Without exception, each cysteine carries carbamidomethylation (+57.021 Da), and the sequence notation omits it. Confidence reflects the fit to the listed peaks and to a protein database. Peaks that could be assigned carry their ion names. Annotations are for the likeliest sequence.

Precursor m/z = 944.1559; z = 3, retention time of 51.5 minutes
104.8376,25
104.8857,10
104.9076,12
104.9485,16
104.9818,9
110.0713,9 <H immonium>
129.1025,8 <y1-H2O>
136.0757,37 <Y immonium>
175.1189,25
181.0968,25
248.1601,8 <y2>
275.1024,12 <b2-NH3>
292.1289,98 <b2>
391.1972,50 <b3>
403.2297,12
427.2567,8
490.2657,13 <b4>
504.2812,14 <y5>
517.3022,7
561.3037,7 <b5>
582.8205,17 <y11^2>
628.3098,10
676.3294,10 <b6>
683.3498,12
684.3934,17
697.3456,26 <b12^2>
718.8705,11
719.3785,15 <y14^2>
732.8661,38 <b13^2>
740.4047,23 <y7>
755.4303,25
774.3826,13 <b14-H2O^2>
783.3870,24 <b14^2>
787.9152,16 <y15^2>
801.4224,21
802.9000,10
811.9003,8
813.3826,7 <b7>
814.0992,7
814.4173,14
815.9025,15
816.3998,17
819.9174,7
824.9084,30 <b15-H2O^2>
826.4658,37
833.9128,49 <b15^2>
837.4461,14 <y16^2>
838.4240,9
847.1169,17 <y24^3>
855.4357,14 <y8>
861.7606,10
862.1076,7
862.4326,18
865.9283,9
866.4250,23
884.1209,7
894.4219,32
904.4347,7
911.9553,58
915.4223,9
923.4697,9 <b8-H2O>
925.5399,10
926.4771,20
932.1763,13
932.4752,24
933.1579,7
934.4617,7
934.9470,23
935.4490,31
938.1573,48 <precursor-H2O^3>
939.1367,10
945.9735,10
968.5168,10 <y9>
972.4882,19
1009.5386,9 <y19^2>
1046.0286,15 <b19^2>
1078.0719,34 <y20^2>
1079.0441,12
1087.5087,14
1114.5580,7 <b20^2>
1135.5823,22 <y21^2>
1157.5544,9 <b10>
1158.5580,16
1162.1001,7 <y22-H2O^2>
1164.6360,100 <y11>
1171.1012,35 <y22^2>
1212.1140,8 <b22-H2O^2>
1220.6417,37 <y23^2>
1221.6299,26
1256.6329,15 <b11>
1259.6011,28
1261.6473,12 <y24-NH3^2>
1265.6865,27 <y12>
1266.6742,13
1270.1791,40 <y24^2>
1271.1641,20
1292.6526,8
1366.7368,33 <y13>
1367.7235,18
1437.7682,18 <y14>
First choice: YQVVADHKSEVHATTPVLDHVNAATK
How sure: secure
Precursor error: +1.7 ppm; Explained intensity: 55%; Bonds covered: 18 of 25; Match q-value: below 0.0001; Observed mass: 2829.446 Da

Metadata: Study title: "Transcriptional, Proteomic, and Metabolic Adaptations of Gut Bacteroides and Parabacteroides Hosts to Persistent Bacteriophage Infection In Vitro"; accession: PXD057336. The proteins underwent trypsin digestion. Fragment spectra were generated by HCD and measured on Orbitrap Exploris 480.